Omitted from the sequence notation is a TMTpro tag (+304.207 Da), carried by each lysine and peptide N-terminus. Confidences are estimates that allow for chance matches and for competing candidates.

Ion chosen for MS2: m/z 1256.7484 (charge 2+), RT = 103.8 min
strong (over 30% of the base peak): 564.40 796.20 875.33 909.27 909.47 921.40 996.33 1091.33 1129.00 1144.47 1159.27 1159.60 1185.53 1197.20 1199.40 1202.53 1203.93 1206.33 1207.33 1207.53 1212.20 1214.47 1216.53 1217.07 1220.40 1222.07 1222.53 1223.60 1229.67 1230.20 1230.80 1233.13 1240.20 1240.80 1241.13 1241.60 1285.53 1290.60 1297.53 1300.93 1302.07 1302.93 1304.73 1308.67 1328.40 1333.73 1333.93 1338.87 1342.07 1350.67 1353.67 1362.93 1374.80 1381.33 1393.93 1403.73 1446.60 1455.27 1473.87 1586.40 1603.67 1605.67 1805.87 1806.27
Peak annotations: 564.40 y(2) | 796.20 b(5) | 909.27 b(6) | 921.40 y(5) | 996.33 b(7) | 1222.53 b(9) | 1290.60 y(8) | 1350.67 b(10) | 1403.73 y(9) | 1603.67 y(11)
Peptide matches:
#1 TATFAISILQQIELDLK 99%
Modifications: only the fixed ones | Calculated monoisotopic mass: 2511.4809 Da | Matched intensity: 15% | Bonds covered: 8 of 16 | Protein match: Eukaryotic initiation factor 4A-I (EIF4A1, P60842) | Residues: 83-99 | Species: Homo sapiens | Observed mass: 2511.482 Da | Order not fixed by the main ion series: T1-A5, Q11-I12, E13-D15, L16-K17

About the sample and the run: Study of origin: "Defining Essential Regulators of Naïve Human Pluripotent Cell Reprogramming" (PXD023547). The material is from Homo sapiens. Sample conditions: material: pluripotent stem cell chromatin; extract: anti-PCGF3+5 chromatin immunoprecipitation (RIME). The proteins were cleaved with trypsin. Measured on Orbitrap Fusion Lumos (CID). MS2 resolution: low (0.5 m/z tolerance).